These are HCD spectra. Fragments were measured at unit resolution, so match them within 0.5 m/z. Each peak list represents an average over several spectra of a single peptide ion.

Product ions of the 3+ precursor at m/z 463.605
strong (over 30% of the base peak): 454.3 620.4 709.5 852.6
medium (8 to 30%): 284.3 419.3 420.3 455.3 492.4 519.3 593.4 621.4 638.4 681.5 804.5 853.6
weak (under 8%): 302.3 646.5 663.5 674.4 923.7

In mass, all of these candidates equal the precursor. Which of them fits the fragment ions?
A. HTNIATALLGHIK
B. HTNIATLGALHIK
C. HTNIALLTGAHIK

HTNIATALLGHIK, option A. Matches (b and y ions) = 8 for A, 5 for B and 4 for C.

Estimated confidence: very strong
Annotation: y5 2+ 284.3, y4 454.3, y4 13C 455.3, b5-H2O or y10 2+ 519.3, b6-H2O 620.4, b6-H2O 13C 621.4, b6 638.4, y6-NH3 663.5, b7 709.5, b8-H2O 804.5, y8 852.6, y8 13C 853.6, y9 923.7